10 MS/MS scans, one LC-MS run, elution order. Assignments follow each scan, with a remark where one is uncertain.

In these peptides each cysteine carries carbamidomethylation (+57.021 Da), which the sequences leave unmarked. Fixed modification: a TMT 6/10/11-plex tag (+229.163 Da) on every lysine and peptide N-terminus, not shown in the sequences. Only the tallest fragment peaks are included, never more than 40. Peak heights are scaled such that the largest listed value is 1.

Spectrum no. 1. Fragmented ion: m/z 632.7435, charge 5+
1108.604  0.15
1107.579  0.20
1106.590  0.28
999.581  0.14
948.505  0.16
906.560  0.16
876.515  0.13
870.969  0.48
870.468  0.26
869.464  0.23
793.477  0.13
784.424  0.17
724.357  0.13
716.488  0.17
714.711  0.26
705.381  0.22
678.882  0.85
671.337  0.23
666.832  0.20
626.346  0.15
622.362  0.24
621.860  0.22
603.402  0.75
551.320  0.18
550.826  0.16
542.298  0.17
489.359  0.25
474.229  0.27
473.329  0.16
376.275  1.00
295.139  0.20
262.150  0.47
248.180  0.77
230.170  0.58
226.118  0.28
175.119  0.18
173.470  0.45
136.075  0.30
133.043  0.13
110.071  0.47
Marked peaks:
- 376.28: y1
- 489.36: y2
- 603.40: y3
- 716.49: y4
- 876.52: y5
- 551.32: y7++
- 793.48: b5
- 906.56: b6
- 550.83: b8++
- 621.86: b10++
- 678.88: b11++
- 784.42: b13++
- 542.30: b14+++
- 226.12: int(PQ)
- 110.07: Imm-H
- 133.04: Imm-C(cam)
- 136.08: Imm-Y
- 230.17: cleaved tag
- 622.36: b10++ 13C
Suggested sequence: HEIIALHGAANPNGAQAYPQCINIK selected as M+1 0.70; or HEIIALHGAANPN(deam)GAQAYPQCINIK 0.20; or HEIIALHGAANPNGAQ(deam)AYPQCINIK 0.05
The extra dalton could be deamidation or an isotope peak.
Precursor neutral mass: 3158.681 Da (M+1 peak)

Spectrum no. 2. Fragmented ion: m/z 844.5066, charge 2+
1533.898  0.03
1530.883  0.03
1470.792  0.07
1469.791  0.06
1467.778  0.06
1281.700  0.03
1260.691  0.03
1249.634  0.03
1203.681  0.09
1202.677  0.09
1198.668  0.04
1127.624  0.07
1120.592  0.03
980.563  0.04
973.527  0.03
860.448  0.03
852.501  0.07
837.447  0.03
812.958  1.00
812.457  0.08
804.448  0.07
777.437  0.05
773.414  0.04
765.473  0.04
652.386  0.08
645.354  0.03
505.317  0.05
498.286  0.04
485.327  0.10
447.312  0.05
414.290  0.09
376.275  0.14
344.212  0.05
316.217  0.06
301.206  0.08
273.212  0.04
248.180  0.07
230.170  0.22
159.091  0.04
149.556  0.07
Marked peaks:
- 376.28: y1
- 447.31: y2
- 301.21: b1
- 414.29: b2
- 485.33: b3
- 273.21: a1
- 159.09: Imm-W
- 230.17: cleaved tag
Suggested sequence: ALAPTWEQLAK selected as M+2 0.80; or another sequence or form 0.20
Precursor neutral mass: 1686.999 Da (M+2 peak)

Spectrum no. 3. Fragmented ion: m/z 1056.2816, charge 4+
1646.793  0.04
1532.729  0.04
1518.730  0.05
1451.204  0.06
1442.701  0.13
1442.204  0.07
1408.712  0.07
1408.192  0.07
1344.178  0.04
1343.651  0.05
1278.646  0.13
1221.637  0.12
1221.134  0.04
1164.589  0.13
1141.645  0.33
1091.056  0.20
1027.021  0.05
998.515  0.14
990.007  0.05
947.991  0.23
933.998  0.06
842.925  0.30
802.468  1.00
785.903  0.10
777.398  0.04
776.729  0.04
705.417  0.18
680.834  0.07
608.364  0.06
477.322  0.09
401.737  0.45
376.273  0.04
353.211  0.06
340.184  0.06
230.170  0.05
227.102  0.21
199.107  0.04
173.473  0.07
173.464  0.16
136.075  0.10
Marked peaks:
- 376.27: y1
- 477.32: y2
- 608.36: y3
- 705.42: y4
- 353.21: y4++
- 802.47: y5
- 401.74: y5++
- 680.83: b12++
- 785.90: b14++
- 842.93: b15++
- 947.99: b17++
- 998.52: b18++
- 1027.02: b19++
- 1091.06: b20++
- 1164.59: b21++
- 1221.13: b22++
- 1278.65: b23++
- 1451.20: b26++
- 1532.73: b27++
- 990.01: b18-NH3++
- 1442.20: b26-H2O++
- 1442.70: b26-NH3++
- 340.18: int(EIP)
- 136.08: Imm-Y
- 230.17: cleaved tag
- 1221.64: b22++ 13C
Suggested sequence: GDGTGEGSSINRPINPITGQFLDEESYP(ox)EIPPMTK selected as M+1 0.99
Bonds covered: 17 of 34 | Precursor neutral mass: 4221.097 Da (M+1 peak)

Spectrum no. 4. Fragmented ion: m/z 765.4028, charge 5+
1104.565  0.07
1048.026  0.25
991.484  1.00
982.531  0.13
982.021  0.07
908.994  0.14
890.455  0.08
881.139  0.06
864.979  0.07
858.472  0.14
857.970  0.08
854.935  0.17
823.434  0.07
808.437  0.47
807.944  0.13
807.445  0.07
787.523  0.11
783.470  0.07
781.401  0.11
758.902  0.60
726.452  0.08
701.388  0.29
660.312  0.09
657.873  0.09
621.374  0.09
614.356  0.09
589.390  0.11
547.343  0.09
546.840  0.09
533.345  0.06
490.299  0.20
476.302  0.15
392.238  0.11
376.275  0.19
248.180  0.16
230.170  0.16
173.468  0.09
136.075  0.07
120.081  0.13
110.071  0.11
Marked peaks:
- 660.31: y5
- 614.36: y8++
- 701.39: y10++
- 758.90: y11++
- 808.44: y12++
- 864.98: y13++
- 657.87: b10++
- 781.40: b12++
- 854.94: b13++
- 890.46: b14++
- 991.48: b16++
- 1048.03: b17++
- 1104.57: b18++
- 120.08: Imm-F
- 230.17: cleaved tag
Suggested sequence: ELGTFGNLRPCSFASDLLVN(deam)SSPLKPEVCR 0.90
Bonds covered: 11 of 29 | Precursor neutral mass: 3821.978 Da

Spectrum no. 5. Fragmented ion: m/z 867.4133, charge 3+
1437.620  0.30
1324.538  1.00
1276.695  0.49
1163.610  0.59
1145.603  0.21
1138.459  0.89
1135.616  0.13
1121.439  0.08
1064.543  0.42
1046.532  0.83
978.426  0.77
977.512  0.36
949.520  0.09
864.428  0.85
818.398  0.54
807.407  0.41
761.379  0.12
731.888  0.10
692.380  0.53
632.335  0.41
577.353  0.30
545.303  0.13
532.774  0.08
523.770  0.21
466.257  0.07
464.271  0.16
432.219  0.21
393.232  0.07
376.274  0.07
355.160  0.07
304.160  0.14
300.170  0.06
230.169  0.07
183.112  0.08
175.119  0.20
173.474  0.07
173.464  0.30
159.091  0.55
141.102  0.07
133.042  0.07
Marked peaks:
- 175.12: y1
- 304.16: y2
- 432.22: y3
- 545.30: y4
- 632.34: y5
- 761.38: y6
- 818.40: y7
- 978.43: y8
- 1138.46: y9
- 1324.54: y10
- 1437.62: y11
- 393.23: b1
- 464.27: b2
- 577.35: b3
- 692.38: b4
- 807.41: b5
- 864.43: b6
- 977.51: b7
- 1064.54: b8
- 1163.61: b9
- 1276.70: b10
- 1121.44: y9-NH3
- 1046.53: b8-H2O
- 1145.60: b9-H2O
- 949.52: a7
- 1135.62: a9
- 300.17: int(IW)
- 133.04: Imm-C(cam)
- 159.09: Imm-W
- 230.17: cleaved tag
Suggested sequence: YAIDN(deam)GISVIWCCGESLQER 0.99
Bonds covered: 19 of 19 | Precursor neutral mass: 2599.218 Da

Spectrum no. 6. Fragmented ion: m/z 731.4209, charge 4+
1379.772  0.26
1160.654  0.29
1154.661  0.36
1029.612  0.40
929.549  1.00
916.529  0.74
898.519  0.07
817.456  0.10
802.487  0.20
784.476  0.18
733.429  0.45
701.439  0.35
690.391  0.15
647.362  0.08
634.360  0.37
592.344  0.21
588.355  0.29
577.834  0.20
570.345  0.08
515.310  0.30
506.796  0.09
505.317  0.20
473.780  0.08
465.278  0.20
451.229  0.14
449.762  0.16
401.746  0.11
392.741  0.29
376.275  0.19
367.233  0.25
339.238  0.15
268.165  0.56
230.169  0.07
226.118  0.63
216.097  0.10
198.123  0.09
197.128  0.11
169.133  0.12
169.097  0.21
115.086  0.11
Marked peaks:
- 376.28: y1
- 505.32: y2
- 634.36: y3
- 733.43: y4
- 929.55: y6
- 465.28: y6++
- 1154.66: y8
- 577.83: y8++
- 1379.77: y10
- 690.39: y10++
- 588.36: b4
- 701.44: b5
- 802.49: b6
- 916.53: b7
- 1029.61: b8
- 570.35: b4-H2O
- 784.48: b6-H2O
- 898.52: b7-H2O
- 169.10: int(PA)
- 169.13: int(VP-CO)
- 197.13: int(VP)
- 198.12: int(PQ-CO)
- 216.10: int(TN)
- 226.12: int(PQ)
- 268.17: int(PAV)
- 367.23: int(PAVV)
- 451.23: int(PQPQ)
- 592.34: int(PAVVPQ)
- 230.17: cleaved tag
Suggested sequence: IASSITNLM(ox)PAVVPQPQPVVEEK selected as M+1 0.85; or another sequence or form 0.15
Bonds covered: 12 of 22 | Precursor neutral mass: 2921.654 Da (M+1 peak)

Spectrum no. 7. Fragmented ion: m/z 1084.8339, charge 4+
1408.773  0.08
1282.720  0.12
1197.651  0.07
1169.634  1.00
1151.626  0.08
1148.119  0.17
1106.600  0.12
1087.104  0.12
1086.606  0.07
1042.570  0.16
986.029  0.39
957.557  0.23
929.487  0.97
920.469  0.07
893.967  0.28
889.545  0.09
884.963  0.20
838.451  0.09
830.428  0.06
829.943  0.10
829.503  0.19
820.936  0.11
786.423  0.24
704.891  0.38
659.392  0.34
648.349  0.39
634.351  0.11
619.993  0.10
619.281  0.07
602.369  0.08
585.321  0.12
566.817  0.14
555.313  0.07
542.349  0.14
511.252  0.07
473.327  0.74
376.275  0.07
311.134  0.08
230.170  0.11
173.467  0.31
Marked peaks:
- 376.28: y1
- 473.33: y2
- 602.37: y3
- 659.39: y4
- 829.50: y6
- 957.56: y8
- 1169.63: y10
- 585.32: y10++
- 1282.72: y11
- 542.35: b3
- 889.55: b6
- 566.82: b8++
- 648.35: b9++
- 1408.77: b10
- 704.89: b10++
- 786.42: b11++
- 829.94: b12++
- 893.97: b13++
- 929.49: b14++
- 986.03: b15++
- 1042.57: b16++
- 1106.60: b17++
- 1151.63: y10-H2O
- 820.94: b12-H2O++
- 884.96: b13-H2O++
- 1148.12: b18-H2O++
- 1197.65: b19-H2O++
- 511.25: int(PN(deam)GAGL)
- 555.31: int(PSGSLL)
- 230.17: cleaved tag
Suggested sequence: ALQPHIENYIYSQAILQTVSNPSGSLLPN(deam)GAGLGEPK 0.90
Bonds covered: 20 of 36 | Precursor neutral mass: 4335.306 Da

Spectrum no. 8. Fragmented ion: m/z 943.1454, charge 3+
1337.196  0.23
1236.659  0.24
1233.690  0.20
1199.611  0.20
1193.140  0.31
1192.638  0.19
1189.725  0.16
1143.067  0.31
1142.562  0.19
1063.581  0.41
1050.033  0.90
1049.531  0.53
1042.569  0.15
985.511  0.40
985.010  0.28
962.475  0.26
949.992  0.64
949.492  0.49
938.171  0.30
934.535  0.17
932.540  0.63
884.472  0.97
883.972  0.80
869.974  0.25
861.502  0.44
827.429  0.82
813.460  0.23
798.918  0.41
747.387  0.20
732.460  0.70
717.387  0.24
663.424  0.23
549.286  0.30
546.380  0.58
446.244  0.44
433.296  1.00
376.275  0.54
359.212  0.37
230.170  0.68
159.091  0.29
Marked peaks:
- 376.28: y1
- 663.42: y4
- 549.29: b3
- 159.09: Imm-W
- 230.17: cleaved tag
Suggested sequence: GFDPDAEDDSGWTPLM(ox)IASSIK selected as M+1 0.40; or ESSHERPRGGLGAGFSASSSSLHQR selected as M+1 0.20; or another sequence or form 0.40
More than one sequence is compatible with the scan.
Precursor neutral mass: 2826.414 Da (M+1 peak)

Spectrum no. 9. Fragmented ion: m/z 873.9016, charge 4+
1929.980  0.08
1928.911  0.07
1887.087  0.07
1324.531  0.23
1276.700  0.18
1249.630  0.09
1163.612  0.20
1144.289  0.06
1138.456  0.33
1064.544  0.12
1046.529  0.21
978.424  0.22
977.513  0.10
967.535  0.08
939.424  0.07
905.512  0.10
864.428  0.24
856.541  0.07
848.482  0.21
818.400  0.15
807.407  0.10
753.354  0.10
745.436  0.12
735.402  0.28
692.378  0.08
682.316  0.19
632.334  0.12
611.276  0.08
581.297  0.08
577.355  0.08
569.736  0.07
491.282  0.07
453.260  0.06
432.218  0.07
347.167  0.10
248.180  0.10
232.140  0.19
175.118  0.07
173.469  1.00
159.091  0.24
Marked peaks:
- 175.12: y1
- 232.14: y2
- 347.17: y3
- 611.28: y5
- 682.32: y6
- 753.35: y7
- 939.42: y8
- 491.28: b2
- 735.40: b4
- 848.48: b5
- 905.51: b6
- 1249.63: b10
- 159.09: Imm-W
Suggested sequence: NFPFIGGSEAIGGWNSPNCGTCWAATYN(deam)GR selected as M+1 0.90
Bonds covered: 12 of 29 | Precursor neutral mass: 3491.577 Da (M+1 peak)

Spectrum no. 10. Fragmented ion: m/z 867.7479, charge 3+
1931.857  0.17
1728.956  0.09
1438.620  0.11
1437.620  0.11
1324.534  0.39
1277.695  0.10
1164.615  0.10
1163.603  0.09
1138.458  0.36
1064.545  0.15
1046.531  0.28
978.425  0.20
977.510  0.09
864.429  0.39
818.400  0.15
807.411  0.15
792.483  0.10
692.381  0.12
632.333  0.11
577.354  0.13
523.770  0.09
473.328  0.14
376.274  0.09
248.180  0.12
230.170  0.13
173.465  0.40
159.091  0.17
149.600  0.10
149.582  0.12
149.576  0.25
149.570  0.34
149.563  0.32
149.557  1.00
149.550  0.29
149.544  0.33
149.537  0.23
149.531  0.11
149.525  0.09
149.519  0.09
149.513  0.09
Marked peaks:
- 632.33: y5
- 818.40: y7
- 978.43: y8
- 1138.46: y9
- 1324.53: y10
- 1437.62: y11
- 577.35: b3
- 692.38: b4
- 807.41: b5
- 864.43: b6
- 977.51: b7
- 1064.55: b8
- 1163.60: b9
- 1046.53: b8-H2O
- 159.09: Imm-W
- 230.17: cleaved tag
- 1164.62: b9 13C
- 1438.62: y11 13C
Suggested sequence: YAIDN(deam)GISVIWCCGESLQER selected as M+1 0.90
Bonds covered: 12 of 19 | Precursor neutral mass: 2600.222 Da (M+1 peak)

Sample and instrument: Sample organism: Thermochaetoides thermophila. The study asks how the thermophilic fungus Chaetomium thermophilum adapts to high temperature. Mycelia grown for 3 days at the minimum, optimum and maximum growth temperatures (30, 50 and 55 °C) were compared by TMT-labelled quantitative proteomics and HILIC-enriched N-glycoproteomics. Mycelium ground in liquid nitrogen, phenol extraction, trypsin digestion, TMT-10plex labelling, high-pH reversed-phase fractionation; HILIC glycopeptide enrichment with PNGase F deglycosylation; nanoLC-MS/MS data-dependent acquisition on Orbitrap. Experimental condition: strain: CGMCC 3.17990; material: mycelium; medium: CCM medium; time: 3 days growth; temperature: 30, 50 and 55 °C mixed in one TMT set; fraction: 15. Digestion was done with trypsin. Spectra from Q Exactive Plus, fragmentation method HCD.